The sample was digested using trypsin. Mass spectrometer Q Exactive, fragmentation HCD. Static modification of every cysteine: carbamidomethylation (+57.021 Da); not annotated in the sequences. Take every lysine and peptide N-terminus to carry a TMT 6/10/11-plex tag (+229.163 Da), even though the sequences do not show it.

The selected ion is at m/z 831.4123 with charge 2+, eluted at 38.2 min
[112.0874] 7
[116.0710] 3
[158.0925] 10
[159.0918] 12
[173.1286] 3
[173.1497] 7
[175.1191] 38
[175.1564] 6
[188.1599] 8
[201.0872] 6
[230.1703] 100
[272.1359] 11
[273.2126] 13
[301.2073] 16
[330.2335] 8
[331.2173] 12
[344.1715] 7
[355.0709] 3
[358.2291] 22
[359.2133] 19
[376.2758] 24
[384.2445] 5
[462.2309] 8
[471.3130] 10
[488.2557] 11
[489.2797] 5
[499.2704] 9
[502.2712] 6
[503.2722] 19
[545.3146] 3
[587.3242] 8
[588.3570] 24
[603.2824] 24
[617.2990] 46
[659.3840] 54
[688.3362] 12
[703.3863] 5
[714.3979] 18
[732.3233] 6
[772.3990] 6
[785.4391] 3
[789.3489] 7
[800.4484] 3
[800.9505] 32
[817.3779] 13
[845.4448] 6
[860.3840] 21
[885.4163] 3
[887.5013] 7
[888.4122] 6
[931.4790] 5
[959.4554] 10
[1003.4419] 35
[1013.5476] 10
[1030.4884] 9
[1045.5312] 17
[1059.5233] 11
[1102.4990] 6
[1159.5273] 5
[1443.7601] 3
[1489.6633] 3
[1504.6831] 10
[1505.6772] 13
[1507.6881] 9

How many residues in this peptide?
Number of residues: 13.

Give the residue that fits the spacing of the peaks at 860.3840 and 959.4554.
The residue mass of valine (V) is 99.0684, which matches the gap of 99.0714.

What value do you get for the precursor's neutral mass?
1660.810 Da. Working: subtract the proton mass 1.00728 from the m/z, then multiply by 2.

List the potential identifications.
EEDEGAVAEAAWR - fairly confident

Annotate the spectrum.
175.1191: y1, 503.2722: y4, 1059.5233: y10, 359.2133: b1, 488.2557: b2, 603.2824: b3, 732.3233: b4, 789.3489: b5, 860.3840: b6, 959.4554: b7, 1030.4884: b8, 1159.5273: b9, 158.0925: y1-NH3, 344.1715: y2-NH3, 331.2173: a1, 112.0874: imm. R-NH3, 159.0918: imm. W, 230.1703: tag ion

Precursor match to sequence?
Error +12.3 ppm vs. calculated m/z 831.4021.